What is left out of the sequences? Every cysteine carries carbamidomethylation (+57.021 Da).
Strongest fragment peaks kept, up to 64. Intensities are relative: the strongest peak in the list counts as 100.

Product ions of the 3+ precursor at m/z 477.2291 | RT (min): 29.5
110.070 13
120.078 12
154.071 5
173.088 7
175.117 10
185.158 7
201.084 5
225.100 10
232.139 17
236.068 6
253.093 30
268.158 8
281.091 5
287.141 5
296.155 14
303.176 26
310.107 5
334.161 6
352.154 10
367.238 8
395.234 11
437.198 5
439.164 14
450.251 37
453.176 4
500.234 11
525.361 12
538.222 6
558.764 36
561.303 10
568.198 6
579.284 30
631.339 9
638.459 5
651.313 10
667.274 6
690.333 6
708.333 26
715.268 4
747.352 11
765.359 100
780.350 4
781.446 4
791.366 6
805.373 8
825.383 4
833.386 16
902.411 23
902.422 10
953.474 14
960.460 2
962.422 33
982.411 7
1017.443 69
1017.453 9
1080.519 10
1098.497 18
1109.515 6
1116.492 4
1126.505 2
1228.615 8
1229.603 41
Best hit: EALVDHGEEFAGR, high, 99%
Modifications: none | Precursor mass error: +1.5 ppm | Matched intensity: 69%
Peak labels: y1 = 175.12, y2 = 232.14, y3 = 303.18, y4 = 450.25, y5 = 579.28, y6 = 708.33, y7 = 765.36, y8 = 902.41, y9 = 1017.44, y10 = 1116.49, y10 2+ = 558.76, y11 = 1229.60, b2 = 201.08, y6-H2O = 690.33, y7-H2O = 747.35, y10-H2O = 1098.50, b3-H2O = 296.16, b4-H2O = 395.23, b8-H2O = 833.39, b9-H2O = 962.42, DH-CO internal = 225.10, DH internal = 253.09, HGEE internal = 453.18, immonium H = 110.07, immonium F = 120.08

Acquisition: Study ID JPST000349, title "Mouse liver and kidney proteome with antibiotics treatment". The sample comes from Mus musculus. The protease used was trypsin. The mass spectrometer was TripleTOF 5600.